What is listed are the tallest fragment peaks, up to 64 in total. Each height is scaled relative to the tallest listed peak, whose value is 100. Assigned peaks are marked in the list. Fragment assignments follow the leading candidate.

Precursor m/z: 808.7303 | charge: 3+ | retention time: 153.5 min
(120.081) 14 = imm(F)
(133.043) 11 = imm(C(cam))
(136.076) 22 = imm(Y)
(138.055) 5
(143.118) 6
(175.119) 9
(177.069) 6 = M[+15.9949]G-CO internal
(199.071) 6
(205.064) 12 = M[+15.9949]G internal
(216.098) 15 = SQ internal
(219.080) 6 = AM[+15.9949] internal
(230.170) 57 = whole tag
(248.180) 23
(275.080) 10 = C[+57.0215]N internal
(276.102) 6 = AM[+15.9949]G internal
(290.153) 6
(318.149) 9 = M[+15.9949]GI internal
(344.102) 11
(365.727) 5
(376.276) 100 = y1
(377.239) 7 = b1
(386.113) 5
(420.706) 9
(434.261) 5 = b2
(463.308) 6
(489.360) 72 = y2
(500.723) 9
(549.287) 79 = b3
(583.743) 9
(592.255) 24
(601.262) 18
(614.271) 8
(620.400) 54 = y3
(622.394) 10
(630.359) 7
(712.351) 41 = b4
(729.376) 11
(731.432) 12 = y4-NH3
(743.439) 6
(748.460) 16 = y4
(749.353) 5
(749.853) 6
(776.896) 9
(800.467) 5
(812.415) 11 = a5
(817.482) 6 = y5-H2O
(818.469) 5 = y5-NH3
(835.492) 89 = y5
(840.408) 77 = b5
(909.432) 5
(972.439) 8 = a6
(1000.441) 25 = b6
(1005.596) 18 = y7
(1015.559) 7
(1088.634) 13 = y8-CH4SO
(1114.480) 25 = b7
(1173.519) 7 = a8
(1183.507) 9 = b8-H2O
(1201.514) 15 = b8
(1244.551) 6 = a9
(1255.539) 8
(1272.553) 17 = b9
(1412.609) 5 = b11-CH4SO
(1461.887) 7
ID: [+229.1629]-FGDYQC[+57.0215]NSAM[+15.9949]GISQMLK[+229.1629] [99%]
Chemical formula: C98[13C]8H168N24[15N]2O32S3
Precursor mass error: +0.1 ppm
Share of listed intensity explained: 78%
Backbone bonds with an ion: 15 of 16
Measured neutral mass: 2423.169 Da

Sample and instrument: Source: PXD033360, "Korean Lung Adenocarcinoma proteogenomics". The sample was obtained from Homo sapiens. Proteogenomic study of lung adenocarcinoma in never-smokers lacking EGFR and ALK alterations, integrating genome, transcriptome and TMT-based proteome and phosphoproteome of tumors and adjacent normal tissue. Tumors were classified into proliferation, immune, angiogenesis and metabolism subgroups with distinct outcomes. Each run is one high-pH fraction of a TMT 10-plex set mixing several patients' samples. The sample: material: lung tissue; clinical group: never-smoker lung adenocarcinoma without EGFR or ALK alteration; extract: tryptic peptides, high-pH reversed-phase fraction, global proteome; fraction: 10. The enzyme used for digestion was trypsin. Instrument: Q Exactive, HCD.